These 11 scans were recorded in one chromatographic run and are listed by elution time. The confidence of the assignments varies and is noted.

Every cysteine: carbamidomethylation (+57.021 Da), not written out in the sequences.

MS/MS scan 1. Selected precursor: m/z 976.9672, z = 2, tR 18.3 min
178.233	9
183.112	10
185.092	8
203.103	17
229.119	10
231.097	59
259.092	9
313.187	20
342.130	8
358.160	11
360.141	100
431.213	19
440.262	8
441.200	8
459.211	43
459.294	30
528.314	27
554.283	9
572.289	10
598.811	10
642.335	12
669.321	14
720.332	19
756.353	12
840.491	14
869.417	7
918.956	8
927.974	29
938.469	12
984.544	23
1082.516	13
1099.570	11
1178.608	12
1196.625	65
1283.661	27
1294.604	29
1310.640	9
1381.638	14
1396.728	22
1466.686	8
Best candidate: TEEVLSPDGSPSKS(ph)PSKK [0.95]
Modifications: phosphorylation on S14
Protein: Gamma-adducin (Add3, Q9QYB5)
Organism: Mus musculus
Marked peaks: b(3) (360.14) | y(12)-H3PO4 (1196.63) | b(2) (231.10) | b(4) (459.21) | y(4) (459.29) | y(12) (1294.60) | prec-H3PO4++ (927.97) | y(13)-H3PO4 (1283.66) | y(5)-H3PO4 (528.31) | y(10)-H3PO4 (984.54) | y(14)-H3PO4 (1396.73) | internal PSK (313.19) | a(4) (431.21) | a(2) (203.10) | y(13) (1381.64) | y(8)-H3PO4 (840.49) | y(10) (1082.52) | y(13)-H3PO4++ (642.34) | y(8) (938.47) | y(11)-H3PO4 (1099.57) | internal EEV (358.16) | y(12)-H3PO4++ (598.81) | internal EV (229.12) | b(5) (572.29) | internal EE (259.09) | b(5)-H2O (554.28) | b(3)-H2O (342.13) | internal SP (185.09) | b(4)-H2O (441.20)

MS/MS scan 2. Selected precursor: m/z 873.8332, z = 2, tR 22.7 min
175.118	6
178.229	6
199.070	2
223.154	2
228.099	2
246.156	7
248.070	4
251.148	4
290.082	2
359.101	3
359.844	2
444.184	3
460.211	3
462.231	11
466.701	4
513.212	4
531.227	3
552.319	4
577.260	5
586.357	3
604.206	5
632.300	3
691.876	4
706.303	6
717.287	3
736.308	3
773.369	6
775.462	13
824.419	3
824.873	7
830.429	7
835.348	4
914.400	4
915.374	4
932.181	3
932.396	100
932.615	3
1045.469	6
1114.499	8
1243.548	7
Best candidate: ASSCES(ph)IPEEDSEAR [0.95]
Modifications: phosphorylation on S6
Protein: A-kinase anchor protein SPHKAP (Sphkap, Q6NSW3)
Organism: Mus musculus
Marked peaks: y(8) (932.40) | y(4) (462.23) | y(10)-H3PO4 (1114.50) | y(2) (246.16) | y(11)-H3PO4 (1243.55) | y(9) (1045.47) | y(1) (175.12) | y(6) (706.30) | y(5) (577.26) | b(6)-H3PO4 (604.21) | y(8)-NH3 (915.37) | internal SC (248.07) | y(8)++ (466.70) | y(8)-H2O (914.40) | y(7) (835.35) | b(7)-H3PO4 (717.29) | internal CE (290.08) | b(3)-H2O (228.10)

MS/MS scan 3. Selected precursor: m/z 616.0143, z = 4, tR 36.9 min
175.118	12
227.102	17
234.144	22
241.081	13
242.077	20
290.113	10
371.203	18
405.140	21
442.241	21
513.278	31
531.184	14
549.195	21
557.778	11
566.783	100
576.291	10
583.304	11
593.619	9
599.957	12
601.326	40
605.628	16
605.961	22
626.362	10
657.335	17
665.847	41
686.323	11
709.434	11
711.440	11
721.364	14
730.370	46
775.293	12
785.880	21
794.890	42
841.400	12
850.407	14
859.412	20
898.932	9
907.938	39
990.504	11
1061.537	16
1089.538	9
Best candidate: GS(ph)YGSDPEEEEYRQQLAAHSK [0.60] / GSYGS(ph)DPEEEEYRQQLAAHSK [0.35]
Protein: Tight junction protein 2 (Tjp2, Q9Z0U1)
Organism: Mus musculus
Marked peaks (first sequence): y(12)++ (730.37) | y(13)++ (794.89) | y(11)++ (665.85) | y(10)++ (601.33) | y(15)++ (907.94) | y(5) (513.28) | y(15)+++ 13C (605.96) | y(2) (234.14) | y(4) (442.24) | b(6)-H3PO4 (549.20) | y(13)-H2O++ (785.88) | y(14)++ (859.41) | y(3) (371.20) | y(11)-NH3++ (657.34) | internal PE (227.10) | y(15)+++ (605.63) | y(12)-H2O++ (721.36) | y(14)-H2O++ (850.41) | b(8)-H3PO4 (775.29) | b(3)-H3PO4 (290.11) | internal YRQQ (576.29) | y(6) (626.36) | y(15)-H2O++ (898.93)

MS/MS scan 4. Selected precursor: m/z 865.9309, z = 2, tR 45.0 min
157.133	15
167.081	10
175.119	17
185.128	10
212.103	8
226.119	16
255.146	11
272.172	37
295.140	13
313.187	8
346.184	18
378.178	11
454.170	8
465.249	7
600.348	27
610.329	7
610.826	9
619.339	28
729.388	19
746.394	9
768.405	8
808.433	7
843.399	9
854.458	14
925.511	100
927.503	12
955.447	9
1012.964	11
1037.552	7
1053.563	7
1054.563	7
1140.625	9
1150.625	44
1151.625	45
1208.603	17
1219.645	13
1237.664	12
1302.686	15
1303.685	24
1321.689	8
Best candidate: ALQTS(ph)PQPVEGTGLPR [0.95] / ALQT(ph)SPQPVEGTGLPR [0.05]
Modifications: phosphorylation on S5
Protein: Inositol hexakisphosphate and diphosphoinositol-pentakisphosphate kinase 1 (Ppip5k1, A2ARP1)
Organism: Mus musculus
Marked peaks (first sequence): y(9) (925.51) | y(11) 13C (1151.63) | y(11) (1150.63) | y(2) (272.17) | y(6) (600.35) | y(7) (729.39) | y(1) (175.12) | internal PQ (226.12) | a(2) (157.13) | y(12)-H3PO4 (1219.65) | y(2)-NH3 (255.15) | b(2) (185.13) | y(12)-H3PO4++ 13C (610.83) | b(3) (313.19) | y(12)-H3PO4++ (610.33) | y(10) 13C (1054.56) | y(10) (1053.56)

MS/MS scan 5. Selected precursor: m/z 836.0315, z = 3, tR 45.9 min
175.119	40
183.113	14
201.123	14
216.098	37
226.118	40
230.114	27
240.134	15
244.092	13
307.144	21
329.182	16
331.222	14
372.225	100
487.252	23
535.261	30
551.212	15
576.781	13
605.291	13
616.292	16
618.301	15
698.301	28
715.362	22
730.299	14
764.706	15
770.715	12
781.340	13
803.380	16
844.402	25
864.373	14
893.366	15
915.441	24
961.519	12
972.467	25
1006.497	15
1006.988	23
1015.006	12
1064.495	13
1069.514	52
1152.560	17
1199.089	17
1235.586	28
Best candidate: TQDQQEYYVTT(ph)PGAEVEDPQK [0.90]
Modifications: phosphorylation on T11
Protein: Ankyrin-2 (Ank2, Q8C8R3)
Organism: Mus musculus
Marked peaks: y(3) (372.23) | y(10) (1069.51) | internal PQ (226.12) | internal QD-CO (216.10) | y(10)++ (535.26) | b(2) (230.11) | y(9) (972.47) | y(7) (844.40) | y(8) (915.44) | y(4) (487.25) | y(6) (715.36) | y(11)-H3PO4 (1152.56) | y(5) (616.29) | b(7) (893.37) | internal VT (201.12) | internal VT-H2O (183.11) | b(6) (730.30) | y(11)-H3PO4++ (576.78) | internal QD (244.09)

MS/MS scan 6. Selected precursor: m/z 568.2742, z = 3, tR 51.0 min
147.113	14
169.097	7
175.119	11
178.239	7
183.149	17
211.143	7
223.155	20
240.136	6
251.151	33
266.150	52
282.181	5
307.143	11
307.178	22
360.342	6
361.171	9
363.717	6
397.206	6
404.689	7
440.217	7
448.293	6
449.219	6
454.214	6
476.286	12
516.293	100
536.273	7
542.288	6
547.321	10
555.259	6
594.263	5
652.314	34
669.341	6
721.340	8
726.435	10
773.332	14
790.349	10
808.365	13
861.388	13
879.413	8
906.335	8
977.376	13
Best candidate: HIPPAPLASS(ph)PTFCK [0.98]
Modifications: phosphorylation on S10
Protein: Voltage-gated potassium channel KCNC2 (Kcnc2, Q14B80)
Organism: Mus musculus
Marked peaks: b(5) (516.29) | internal PPA (266.15) | y(5) (652.31) | b(2) (251.15) | b(6)++ (307.18) | a(2) (223.16) | internal IP-CO (183.15) | y(1) (147.11) | y(7)-H3PO4 (808.37) | y(8) (977.38) | internal PPAPL (476.29) | y(2) (307.14) | b(7) (726.44) | internal PPAPLA (547.32) | y(6)-H3PO4++ (361.17) | y(6)-H3PO4 (721.34) | y(8)-H3PO4 (879.41) | y(7) (906.34) | internal IP (211.14) | internal PA (169.10) | y(7)-H3PO4++ (404.69) | y(3) (454.21) | b(7)++ (363.72) | y(4) (555.26) | internal APL (282.18) | y(10)++ (594.26)

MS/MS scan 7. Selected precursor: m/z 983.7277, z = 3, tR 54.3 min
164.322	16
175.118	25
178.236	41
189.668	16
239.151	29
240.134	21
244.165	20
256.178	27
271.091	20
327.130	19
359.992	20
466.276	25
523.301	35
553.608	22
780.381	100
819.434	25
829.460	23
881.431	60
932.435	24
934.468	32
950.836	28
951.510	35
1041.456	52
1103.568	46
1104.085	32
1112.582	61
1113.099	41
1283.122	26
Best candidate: VRPYIAEGES(ph)DTDS(ph)DLCTPCGPPPR [0.45] / VRPYIAEGESDT(ph)DS(ph)DLCTPCGPPPR [0.25] / VRPYIAEGES(ph)DT(ph)DSDLCTPCGPPPR [0.20]
Marked peaks (first sequence): y(7) (780.38) | y(8) (881.43) | y(9) (1041.46) | y(5) (523.30) | b(2)-NH3 (239.15) | b(2) (256.18) | y(4) (466.28) | y(1) (175.12) | b(7) (829.46)

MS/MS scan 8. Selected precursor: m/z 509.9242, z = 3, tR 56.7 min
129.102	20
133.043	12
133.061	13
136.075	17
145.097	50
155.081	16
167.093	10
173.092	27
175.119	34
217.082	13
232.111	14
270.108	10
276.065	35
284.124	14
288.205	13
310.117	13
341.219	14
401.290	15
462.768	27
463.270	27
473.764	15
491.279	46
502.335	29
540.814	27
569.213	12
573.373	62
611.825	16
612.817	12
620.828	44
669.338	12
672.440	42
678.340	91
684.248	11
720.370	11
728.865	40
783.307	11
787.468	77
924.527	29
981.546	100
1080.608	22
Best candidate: ATDCVGHDVATLLR [0.99]
Modifications: only the fixed ones
Protein: Hexokinase-1 (Hk1, P17710)
Organism: Mus musculus
Marked peaks: y(9) (981.55) | y(12)++ (678.34) | y(7) (787.47) | y(5) (573.37) | a(2) (145.10) | y(9)++ (491.28) | y(11)++ (620.83) | y(6) (672.44) | y(13)++ (728.87) | internal DC (276.07) | y(1) (175.12) | y(4) (502.34) | y(8) (924.53) | y(8)++ 13C (463.27) | y(10)++ (540.81) | b(2) (173.09) | y(8)++ (462.77) | y(10) (1080.61) | b(2)-H2O (155.08) | y(11)-H2O++ (611.83) | y(3) (401.29) | y(2) (288.21) | internal TD (217.08) | internal GHD (310.12) | imm C(cam) (133.04) | y(12)-H2O++ (669.34) | b(3)-H2O (270.11)

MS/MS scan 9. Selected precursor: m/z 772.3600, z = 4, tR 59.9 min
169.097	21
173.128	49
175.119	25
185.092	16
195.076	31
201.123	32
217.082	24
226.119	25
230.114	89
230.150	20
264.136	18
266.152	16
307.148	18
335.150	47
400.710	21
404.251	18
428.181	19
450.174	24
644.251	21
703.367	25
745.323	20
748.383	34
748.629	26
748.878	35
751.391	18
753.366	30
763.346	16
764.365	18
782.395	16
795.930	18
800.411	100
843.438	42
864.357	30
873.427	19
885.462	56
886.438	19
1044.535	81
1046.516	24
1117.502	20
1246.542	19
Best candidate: TQSESETQESLT(ph)PSEVTKPFPPSDASVK [0.30] / TQSESETQES(ph)LTPSEVTKPFPPSDASVK [0.20] / TQS(ph)ESETQESLTPSEVTKPFPPSDASVK [0.15] / TQSES(ph)ETQESLTPSEVTKPFPPSDASVK [0.10]
Protein: Ankyrin-2 (Ank2, Q8C8R3)
Organism: Mus musculus
Marked peaks (first sequence): y(8) (800.41) | b(2) (230.11) | y(10) (1044.54) | y(16)++ (843.44) | y(7) (703.37) | y(8)++ (400.71) | b(6)-H2O (644.25) | b(4)-H2O (428.18) | y(4) (404.25) | y(14)++ (751.39) | y(8)-H2O (782.40)

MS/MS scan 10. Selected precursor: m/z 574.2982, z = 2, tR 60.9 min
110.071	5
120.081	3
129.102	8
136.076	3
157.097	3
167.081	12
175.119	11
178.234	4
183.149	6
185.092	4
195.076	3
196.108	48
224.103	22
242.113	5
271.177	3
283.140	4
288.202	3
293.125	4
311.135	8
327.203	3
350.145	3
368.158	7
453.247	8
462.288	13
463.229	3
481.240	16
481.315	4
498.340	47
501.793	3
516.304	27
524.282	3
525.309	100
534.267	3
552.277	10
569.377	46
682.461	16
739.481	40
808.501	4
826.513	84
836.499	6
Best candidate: GS(ph)PSGLAPILR [0.99]
Modifications: phosphorylation on S2
Protein: Anion exchange protein 3 (Slc4a3, P16283)
Organism: Mus musculus
Marked peaks: prec-H3PO4++ (525.31) | y(8) (826.51) | y(4) (498.34) | y(5) (569.38) | y(7) (739.48) | b(3)-H3PO4 (224.10) | y(6) (682.46) | b(6)-H3PO4 (481.24) | y(9)++ (462.29) | internal PS-H2O (167.08) | y(1) (175.12) | b(7)-H3PO4 (552.28) | b(4)-H3PO4 (311.14) | b(5)-H3PO4 (368.16) | internal PSG (242.11) | y(8)-H2O (808.50) | internal PS (185.09) | y(4)-NH3 (481.32) | internal PS-CO (157.10) | y(2) (288.20) | y(2)-NH3 (271.18)

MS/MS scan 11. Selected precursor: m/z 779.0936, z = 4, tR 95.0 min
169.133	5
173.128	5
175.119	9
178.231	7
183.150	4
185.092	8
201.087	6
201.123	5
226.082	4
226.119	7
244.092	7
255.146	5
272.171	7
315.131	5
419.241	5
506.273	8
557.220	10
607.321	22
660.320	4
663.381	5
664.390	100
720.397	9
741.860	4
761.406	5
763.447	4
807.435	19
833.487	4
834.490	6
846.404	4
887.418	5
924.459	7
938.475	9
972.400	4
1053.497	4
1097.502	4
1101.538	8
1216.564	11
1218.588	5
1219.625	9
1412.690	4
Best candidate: (ac)-AAENEASQESALGAYS(ph)PVDYMSITSFPR [0.50] / (ac)-AAENEASQESALGAY(ph)SPVDYMSITSFPR [0.20] / (ac)-AAENEASQES(ph)ALGAYSPVDYMSITSFPR [0.20] / (ac)-AAENEAS(ph)QESALGAYSPVDYMSITSFPR [0.05]
Protein: Glutathione hydrolase 7 (Ggt7, Q99JP7)
Organism: Mus musculus
Marked peaks (first sequence): y(5) (607.32) | y(7) (807.44) | y(10) (1216.56) | b(5) (557.22) | y(8) (938.48) | y(6) (720.40) | y(1) (175.12) | b(2) (185.09) | y(9) (1101.54) | y(4) (506.27) | y(2) (272.17) | y(3) (419.24) | internal AEN (315.13) | y(2)-NH3 (255.15) | b(9) (972.40) | y(12) (1412.69)

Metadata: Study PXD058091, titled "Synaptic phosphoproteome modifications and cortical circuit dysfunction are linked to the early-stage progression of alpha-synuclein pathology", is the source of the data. Taxonomy: Mus musculus. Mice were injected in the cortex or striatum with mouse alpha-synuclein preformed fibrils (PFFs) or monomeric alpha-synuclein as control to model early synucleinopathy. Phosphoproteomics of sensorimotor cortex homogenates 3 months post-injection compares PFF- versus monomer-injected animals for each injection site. The sample: strain: C57; material: sensorimotor cortex homogenate; treatment: alpha-synuclein preformed fibrils; time: 3 months post-injection; extract: phosphopeptide enrichment (PolyMAC). Proteolysis: trypsin. Mass spectrometer: Orbitrap Fusion Lumos. Fragmentation method: HCD.